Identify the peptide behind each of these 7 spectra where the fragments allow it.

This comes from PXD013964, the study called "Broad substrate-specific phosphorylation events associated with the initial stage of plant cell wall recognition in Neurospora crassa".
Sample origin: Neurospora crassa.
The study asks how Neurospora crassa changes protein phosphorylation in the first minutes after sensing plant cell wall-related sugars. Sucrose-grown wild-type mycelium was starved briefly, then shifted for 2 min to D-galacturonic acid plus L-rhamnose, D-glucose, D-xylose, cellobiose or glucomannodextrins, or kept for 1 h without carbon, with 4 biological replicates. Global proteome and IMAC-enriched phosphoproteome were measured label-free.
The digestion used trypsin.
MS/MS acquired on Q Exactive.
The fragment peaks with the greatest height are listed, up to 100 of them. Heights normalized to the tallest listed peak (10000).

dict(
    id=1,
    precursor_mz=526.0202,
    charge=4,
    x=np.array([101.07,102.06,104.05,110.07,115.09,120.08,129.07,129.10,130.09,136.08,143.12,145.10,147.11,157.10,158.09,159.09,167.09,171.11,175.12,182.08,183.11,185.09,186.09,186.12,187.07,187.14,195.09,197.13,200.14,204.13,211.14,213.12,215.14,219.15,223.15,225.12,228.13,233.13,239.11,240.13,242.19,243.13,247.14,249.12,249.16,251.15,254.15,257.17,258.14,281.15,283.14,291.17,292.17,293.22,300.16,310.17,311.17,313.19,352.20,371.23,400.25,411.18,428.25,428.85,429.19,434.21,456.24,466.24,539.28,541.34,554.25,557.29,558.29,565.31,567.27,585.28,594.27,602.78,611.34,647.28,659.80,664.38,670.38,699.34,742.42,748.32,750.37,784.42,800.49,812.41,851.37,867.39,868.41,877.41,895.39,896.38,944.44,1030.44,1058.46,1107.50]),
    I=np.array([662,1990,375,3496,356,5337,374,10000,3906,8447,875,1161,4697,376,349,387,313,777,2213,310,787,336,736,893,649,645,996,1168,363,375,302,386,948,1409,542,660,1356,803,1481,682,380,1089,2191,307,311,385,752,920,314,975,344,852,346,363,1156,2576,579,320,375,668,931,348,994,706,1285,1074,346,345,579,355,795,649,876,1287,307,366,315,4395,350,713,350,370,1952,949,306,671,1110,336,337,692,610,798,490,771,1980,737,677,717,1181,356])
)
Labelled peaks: 147.11 (y1+ +K), 310.17 (y2+ +Y), 558.29 (y4+ +TF), 944.44 (y7+ +DRD), 1107.50 (y8+ +Y), 554.25 (y8++), 602.78 (y9++ +P), 659.80 (y10++ +N), 242.19 (b2+ +IK), 371.23 (b3+ +E), 428.25 (b4+ +G), 541.34 (b5+ +I), 670.38 (b6+ +E), 129.10 (y1-H2O+), 130.09 (y1-NH3+), 292.17 (y2-H2O+), 594.27 (y9-NH3++), 400.25 (a4+), 300.16 (int EGI), 429.19 (int EGIE), 647.28 (int PYDRD), 748.32 (int PYDRDT), 102.06 (E immonium), 120.08 (F immonium), 136.08 (Y immonium)
Assignment: IKEGIELNPYDRDTFYK
How sure: very strong
Backbone bonds with an ion: 12 of 16
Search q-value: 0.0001

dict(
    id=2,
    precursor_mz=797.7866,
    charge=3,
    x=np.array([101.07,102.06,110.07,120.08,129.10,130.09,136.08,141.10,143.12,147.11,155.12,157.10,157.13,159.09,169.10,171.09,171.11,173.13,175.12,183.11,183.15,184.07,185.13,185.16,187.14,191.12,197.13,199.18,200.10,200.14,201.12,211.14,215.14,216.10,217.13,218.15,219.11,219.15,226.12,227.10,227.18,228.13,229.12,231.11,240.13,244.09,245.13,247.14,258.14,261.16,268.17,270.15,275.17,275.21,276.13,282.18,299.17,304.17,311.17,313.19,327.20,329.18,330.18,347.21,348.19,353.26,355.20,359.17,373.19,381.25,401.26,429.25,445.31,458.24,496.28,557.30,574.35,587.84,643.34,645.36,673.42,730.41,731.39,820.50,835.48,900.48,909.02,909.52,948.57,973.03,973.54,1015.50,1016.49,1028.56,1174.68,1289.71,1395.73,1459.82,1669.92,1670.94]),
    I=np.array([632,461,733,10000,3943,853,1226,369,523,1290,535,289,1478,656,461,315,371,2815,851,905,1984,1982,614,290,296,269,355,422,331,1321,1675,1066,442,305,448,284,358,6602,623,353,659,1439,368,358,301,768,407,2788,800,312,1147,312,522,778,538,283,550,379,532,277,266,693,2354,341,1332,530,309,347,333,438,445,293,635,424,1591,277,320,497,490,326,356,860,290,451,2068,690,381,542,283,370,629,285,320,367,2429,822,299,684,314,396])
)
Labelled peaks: 147.11 (y1+ +K), 275.21 (y2+ +K), 445.31 (y4+ +GL), 574.35 (y5+ +E), 673.42 (y6+ +V), 820.50 (y7+ +F), 1174.68 (y10+ +PEK), 587.84 (y10++), 1289.71 (y11+ +D), 645.36 (y11++), 1459.82 (y13+ +GI), 730.41 (y13++), 835.48 (y15++ +PI), 909.02 (y16++ +F), 973.03 (y18++ +GA), 247.14 (b2+ +FV), 348.19 (b3+ +T), 129.10 (y1-H2O+), 130.09 (y1-NH3+), 330.18 (b3-H2O+), 429.25 (b4-H2O+), 557.30 (b6-H2O+), 900.48 (b17-H2O++), 219.15 (a2+), 143.12 (int IG-CO), 157.10 (int VG), 171.11 (int IG), 173.13 (int VT-CO), 183.11 (int VT-H2O), 183.15 (int PI-CO), 191.12 (int AF-CO), 201.12 (int VT), 211.14 (int PI), 217.13 (int FP-CO), 219.11 (int AF), 227.10 (int PE), 228.13 (int VGA), 229.12 (int ID), 240.13 (int EK-H2O), 245.13 (int FP), 258.14 (int EK), 268.17 (int PIG), 276.13 (int GAF), 329.18 (int TVGA), 373.19 (int GAFP), 381.25 (int PIGI), 496.28 (int PIGID), 102.06 (E immonium), 120.08 (F immonium), 909.52 (y16++ iso1), 973.54 (y18++ iso1)
Assignment: FVTVGAFPIGIDPEKFVEGLKK
How sure: very strong
Backbone bonds with an ion: 14 of 21
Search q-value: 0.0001

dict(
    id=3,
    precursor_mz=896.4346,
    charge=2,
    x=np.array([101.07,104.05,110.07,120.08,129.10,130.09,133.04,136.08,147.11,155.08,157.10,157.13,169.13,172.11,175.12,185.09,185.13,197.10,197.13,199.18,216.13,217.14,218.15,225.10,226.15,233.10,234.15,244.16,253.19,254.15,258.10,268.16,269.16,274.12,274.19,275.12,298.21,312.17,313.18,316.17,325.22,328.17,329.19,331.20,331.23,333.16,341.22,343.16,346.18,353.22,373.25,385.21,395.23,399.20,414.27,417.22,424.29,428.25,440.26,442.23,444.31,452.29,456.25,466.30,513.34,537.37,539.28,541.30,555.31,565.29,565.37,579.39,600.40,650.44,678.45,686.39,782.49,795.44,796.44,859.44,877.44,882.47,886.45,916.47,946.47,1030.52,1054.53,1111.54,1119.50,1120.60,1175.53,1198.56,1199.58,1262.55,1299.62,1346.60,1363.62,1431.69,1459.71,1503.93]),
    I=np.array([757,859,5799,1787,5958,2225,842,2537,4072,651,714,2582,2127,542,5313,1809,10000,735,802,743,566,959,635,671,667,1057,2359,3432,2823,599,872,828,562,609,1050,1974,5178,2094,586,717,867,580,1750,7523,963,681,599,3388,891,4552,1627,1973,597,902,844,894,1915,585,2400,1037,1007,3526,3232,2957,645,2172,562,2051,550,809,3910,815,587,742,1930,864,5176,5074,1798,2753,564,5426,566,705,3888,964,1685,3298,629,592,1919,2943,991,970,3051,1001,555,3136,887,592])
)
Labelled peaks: 175.12 (y1+ +R), 274.19 (y2+ +V), 373.25 (y3+ +V), 859.44 (y8+), 946.47 (y9+ +S), 1175.53 (y12+ +GGD), 1363.62 (y14+ +TS), 185.13 (b2+ +IA), 298.21 (b3+ +I), 795.44 (y8-CH4SO+), 882.47 (y9-CH4SO+), 1054.53 (y11-CH4SO+), 1111.54 (y12-CH4SO+), 1299.62 (y14-CH4SO+), 1346.60 (y14-NH3+), 157.13 (a2+), 104.05 (M immonium)
Assignment: IAIMTSGGDSPGM[Oxidation]NAVVR
How sure: very strong
Backbone bonds with an ion: 9 of 17
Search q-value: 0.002

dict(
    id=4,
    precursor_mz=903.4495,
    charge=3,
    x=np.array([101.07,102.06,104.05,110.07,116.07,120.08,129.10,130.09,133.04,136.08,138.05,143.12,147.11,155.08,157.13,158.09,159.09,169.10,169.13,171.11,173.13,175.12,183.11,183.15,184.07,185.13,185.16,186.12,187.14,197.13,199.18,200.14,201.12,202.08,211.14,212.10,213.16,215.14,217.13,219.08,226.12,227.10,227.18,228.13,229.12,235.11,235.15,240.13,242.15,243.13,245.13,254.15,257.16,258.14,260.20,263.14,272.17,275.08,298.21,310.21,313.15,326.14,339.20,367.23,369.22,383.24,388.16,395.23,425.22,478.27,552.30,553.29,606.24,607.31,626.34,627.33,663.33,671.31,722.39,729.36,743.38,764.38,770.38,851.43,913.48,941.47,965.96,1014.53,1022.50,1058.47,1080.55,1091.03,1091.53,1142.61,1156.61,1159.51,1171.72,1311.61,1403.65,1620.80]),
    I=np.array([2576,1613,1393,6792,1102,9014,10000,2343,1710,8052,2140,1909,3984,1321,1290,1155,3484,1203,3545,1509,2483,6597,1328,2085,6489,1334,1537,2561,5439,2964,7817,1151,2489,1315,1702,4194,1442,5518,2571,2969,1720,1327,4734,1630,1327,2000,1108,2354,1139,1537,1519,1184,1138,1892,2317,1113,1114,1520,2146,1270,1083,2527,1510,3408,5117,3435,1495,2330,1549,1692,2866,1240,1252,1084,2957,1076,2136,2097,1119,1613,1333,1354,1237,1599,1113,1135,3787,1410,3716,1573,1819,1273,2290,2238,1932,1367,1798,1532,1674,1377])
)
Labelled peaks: 147.11 (y1+ +K), 260.20 (y2+ +I), 478.27 (y4+ +SM), 607.31 (y5+ +E), 851.43 (y7+ +ML), 1080.55 (y9+ +TQ), 1311.61 (y11+ +C[Carbamidomethyl]A), 1620.80 (y14+ +PVI), 227.18 (b2+ +II), 298.21 (b3+ +A), 129.10 (y1-H2O+), 130.09 (y1-NH3+), 199.18 (a2+), 101.07 (Q immonium), 102.06 (E immonium), 104.05 (M immonium), 133.04 (C(cam) immonium)
Assignment: IIAM[Oxidation]C[Carbamidomethyl]NIAGKPVIC[Carbamidomethyl]ATQMLESMIK
How sure: strong
Backbone bonds with an ion: 10 of 23
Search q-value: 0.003

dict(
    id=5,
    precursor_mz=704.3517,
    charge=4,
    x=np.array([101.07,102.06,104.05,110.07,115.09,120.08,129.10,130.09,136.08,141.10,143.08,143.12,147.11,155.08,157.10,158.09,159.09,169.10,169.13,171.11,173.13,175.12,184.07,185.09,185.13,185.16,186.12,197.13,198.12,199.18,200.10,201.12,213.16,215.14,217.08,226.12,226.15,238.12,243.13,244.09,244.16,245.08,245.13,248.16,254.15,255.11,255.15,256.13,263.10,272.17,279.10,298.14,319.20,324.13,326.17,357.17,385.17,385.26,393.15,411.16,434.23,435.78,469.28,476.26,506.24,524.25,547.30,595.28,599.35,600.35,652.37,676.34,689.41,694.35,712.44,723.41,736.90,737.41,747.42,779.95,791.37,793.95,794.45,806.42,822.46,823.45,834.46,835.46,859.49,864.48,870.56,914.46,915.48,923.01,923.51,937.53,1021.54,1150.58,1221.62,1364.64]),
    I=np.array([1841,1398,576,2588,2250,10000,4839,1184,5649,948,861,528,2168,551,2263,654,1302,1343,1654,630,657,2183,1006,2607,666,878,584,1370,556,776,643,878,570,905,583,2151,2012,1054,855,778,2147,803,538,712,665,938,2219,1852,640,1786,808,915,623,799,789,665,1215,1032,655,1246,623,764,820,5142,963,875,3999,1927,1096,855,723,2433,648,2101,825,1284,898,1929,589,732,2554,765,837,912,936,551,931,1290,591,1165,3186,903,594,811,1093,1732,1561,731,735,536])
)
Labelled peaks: 175.12 (y1+ +R), 272.17 (y2+ +P), 476.26 (y4+ +GF), 547.30 (y5+ +A), 676.34 (y6+ +E), 791.37 (y7+ +D), 1364.64 (y12+), 324.13 (b3+ +ADH), 411.16 (b4+ +S), 524.25 (b5+ +I), 595.28 (b6+ +A), 298.14 (b6++), 694.35 (b7+ +V), 158.09 (y1-NH3+), 255.15 (y2-NH3+), 393.15 (b4-H2O+), 506.24 (b5-H2O+), 326.17 (int PVE), 102.06 (E immonium), 110.07 (H immonium), 120.08 (F immonium)
Assignment: ADHSIAVFGNNVPKPVETFDEAGFPR
How sure: strong
Backbone bonds with an ion: 12 of 25
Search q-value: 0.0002

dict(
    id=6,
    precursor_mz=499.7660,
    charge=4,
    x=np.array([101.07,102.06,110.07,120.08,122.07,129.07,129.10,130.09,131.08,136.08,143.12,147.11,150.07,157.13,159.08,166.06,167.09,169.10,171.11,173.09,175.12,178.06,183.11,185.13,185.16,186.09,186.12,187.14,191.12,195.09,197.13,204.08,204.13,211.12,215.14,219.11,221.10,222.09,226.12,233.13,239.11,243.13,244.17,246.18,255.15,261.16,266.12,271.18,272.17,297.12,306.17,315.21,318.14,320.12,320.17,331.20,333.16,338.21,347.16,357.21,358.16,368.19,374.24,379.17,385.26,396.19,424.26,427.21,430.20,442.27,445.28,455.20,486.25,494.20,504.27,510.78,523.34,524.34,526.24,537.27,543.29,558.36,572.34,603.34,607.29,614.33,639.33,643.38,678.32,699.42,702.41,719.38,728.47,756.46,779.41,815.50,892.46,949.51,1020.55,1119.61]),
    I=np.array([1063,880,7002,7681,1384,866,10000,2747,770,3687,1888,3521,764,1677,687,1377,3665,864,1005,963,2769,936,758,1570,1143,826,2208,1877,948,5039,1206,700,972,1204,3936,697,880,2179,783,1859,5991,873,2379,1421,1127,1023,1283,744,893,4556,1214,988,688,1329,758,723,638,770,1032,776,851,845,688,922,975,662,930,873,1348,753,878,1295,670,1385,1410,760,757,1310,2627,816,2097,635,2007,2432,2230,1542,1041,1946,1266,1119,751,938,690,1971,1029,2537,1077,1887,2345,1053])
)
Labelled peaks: 147.11 (y1+ +K), 331.20 (y3+ +PS), 779.41 (y6+ +ERY), 949.51 (y8+ +GI), 1020.55 (y9+ +A), 510.78 (y9++), 1119.61 (y10+ +V), 239.11 (b2+ +TH), 347.16 (b6++), 129.10 (y1-H2O+), 130.09 (y1-NH3+), 221.10 (b2-H2O+), 211.12 (a2+), 266.12 (int GHA), 318.14 (int PYG), 455.20 (int HPYG), 526.24 (int PYGHA), 639.33 (int PYGHAI), 102.06 (E immonium), 110.07 (H immonium), 136.08 (Y immonium)
Assignment: THPYGHAIVAGIERYPSK
How sure: strong
Backbone bonds with an ion: 8 of 17
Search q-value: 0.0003

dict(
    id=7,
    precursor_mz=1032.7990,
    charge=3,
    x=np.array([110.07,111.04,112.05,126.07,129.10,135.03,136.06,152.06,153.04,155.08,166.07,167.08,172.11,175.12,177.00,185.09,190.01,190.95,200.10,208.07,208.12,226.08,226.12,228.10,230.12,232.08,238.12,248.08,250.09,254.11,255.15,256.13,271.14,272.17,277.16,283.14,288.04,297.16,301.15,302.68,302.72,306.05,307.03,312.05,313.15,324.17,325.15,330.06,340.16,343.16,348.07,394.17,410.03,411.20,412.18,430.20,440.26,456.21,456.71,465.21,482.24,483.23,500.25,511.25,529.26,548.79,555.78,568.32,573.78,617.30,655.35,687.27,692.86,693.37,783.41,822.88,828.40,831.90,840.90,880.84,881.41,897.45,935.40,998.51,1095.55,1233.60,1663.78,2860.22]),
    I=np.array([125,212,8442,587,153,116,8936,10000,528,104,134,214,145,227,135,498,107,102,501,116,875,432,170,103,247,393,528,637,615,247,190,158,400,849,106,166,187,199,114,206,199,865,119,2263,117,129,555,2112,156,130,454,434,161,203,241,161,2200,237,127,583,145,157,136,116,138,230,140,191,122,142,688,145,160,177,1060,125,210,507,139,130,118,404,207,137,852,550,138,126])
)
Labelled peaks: 175.12 (y1+ +R), 272.17 (y2+ +P), 172.11 (y3++ +A), 440.26 (y4+ +P), 568.32 (y5+ +Q), 655.35 (y6+ +S), 783.41 (y8+ +GA), 897.45 (y9+ +N), 998.51 (y10+ +T), 1095.55 (y11+ +P), 200.10 (b2+ +QA), 271.14 (b3+ +A), 500.25 (b6+ +ASA), 255.15 (y2-NH3+), 840.90 (y18-H3PO4++), 254.11 (b3-NH3+), 324.17 (b4-H2O+), 325.15 (b4-NH3+), 411.20 (b5-H2O+), 412.18 (b5-NH3+), 482.24 (b6-H2O+), 483.23 (b6-NH3+), 828.40 (b10-H2O+)
Assignment: QAAASASSATTQAATPSASSSS[Phospho]PTNGASQPAPR
How sure: weak
Close rivals: QAAASASSATTQAATPSASSS[Phospho]SPTNGASQPAPR (very weak); QAAASASSATTQAATPSASS[Phospho]SSPTNGASQPAPR (very weak); QAAASASSATTQAATPSAS[Phospho]SSSPTNGASQPAPR (very weak)
The site of the modification is ambiguous.